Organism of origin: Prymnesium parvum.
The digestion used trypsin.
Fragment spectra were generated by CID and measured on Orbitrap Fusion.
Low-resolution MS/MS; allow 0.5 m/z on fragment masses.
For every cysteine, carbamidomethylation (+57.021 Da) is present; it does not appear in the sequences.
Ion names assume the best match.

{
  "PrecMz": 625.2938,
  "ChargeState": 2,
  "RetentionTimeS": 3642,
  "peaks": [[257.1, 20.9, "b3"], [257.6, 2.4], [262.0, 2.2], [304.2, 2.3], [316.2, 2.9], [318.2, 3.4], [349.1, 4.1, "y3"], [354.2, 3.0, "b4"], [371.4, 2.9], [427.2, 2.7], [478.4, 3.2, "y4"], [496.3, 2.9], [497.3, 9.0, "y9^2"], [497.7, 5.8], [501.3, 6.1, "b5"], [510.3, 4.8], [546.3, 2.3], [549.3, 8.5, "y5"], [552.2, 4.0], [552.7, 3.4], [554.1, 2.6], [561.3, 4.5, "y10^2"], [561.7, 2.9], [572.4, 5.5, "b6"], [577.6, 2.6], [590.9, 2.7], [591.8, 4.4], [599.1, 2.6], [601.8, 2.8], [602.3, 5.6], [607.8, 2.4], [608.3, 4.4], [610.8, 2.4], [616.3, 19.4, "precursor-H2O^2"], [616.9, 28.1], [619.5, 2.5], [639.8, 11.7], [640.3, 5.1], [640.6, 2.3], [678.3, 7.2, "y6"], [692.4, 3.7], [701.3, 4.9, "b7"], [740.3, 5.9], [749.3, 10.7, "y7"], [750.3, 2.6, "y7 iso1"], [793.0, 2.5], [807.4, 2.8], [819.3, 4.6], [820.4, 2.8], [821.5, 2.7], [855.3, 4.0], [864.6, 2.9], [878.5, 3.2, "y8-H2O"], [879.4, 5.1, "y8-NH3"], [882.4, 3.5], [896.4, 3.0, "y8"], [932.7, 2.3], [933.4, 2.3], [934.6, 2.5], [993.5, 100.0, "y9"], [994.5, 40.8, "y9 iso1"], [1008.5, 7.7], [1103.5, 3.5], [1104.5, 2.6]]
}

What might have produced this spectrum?
AGQPFAEAEAMK
Certainty: 0.99

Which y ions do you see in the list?
y3, y4, y5, y6, y7, y8, y9 and y10.

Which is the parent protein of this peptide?
Acetyl-CoA carboxylase (AB1Y20_014521, A0AB34IBJ9), residues 743 to 754.

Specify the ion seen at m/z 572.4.
Identity of m/z 572.4: b6 - the first 6 residues (AGQPFA), charge 1+.

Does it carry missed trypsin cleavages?
It has none.